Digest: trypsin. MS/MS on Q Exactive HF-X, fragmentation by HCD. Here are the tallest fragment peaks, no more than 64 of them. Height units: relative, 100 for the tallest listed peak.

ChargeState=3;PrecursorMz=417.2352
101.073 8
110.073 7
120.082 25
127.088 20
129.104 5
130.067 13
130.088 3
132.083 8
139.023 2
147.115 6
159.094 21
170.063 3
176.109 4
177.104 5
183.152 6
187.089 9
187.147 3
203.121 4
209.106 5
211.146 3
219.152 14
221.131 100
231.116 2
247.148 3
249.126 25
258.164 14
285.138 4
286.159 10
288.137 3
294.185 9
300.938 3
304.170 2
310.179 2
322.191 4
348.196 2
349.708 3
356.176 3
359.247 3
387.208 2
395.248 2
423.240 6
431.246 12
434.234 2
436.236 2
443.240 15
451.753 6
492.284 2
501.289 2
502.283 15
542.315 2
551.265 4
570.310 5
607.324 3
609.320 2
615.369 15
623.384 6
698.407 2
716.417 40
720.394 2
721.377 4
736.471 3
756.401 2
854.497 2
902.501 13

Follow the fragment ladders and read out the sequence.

In neutral form, the 3+ precursor at m/z 417.2352 has a mass of 1248.684 Da.

y ladder, read from the C-terminal end, beginning with water plus a proton (19.018):
y1 147.115: +128.097 = K
y2 294.185: +147.070 = F
y3 431.246: +137.061 = H
y4 502.283: +71.037 = A
y5 615.369: +113.086 = L/I
y6 716.417: +101.048 = T
y7 902.501: +186.084 = W
Delta mass, final y ion to intact peptide (MH+): 347.19 = a stretch of undetermined residues

From the N-terminus, the b series, with one proton (1.007) as its origin:
b2 249.126: +248.119 = a mass that would fit F + T
b3 348.196: +99.070 = V

Together the steps give [248.119 Da]VWTLAHFK, with each open stretch written as its mass. L stands for leucine or isoleucine, which have the same mass.

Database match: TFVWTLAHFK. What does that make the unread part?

Gap 248.119 -> TF (248.116)
Whole peptide: calculated 1248.666 Da, measured 1248.684.

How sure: 0.99
Assignments:
- H immonium, 110.073
- F immonium, 120.082
- y1-H2O, 129.104
- y1-NH3, 130.088
- y1, 147.115
- W immonium, 159.094
- int. AH, 209.106
- int. FV-CO, 219.152
- a2, 221.131
- b2-H2O, 231.116
- int. FV, 247.148
- b2, 249.126
- int. VW-CO, 258.164
- int. HF, 285.138
- int. VW, 286.159
- int. WT, 288.137
- y2, 294.185
- int. LAH, 322.191
- b3, 348.196
- y6-H2O 2+, 349.708
- int. AHF, 356.176
- int. VWT, 387.208
- int. TLAH, 423.240
- y3, 431.246
- y7-NH3 2+, 443.240
- y7 2+, 451.753
- y8-H2O 2+, 492.284
- y8 2+, 501.289
- y4, 502.283
- y5, 615.369
- y6-H2O, 698.407
- y6, 716.417
- y7, 902.501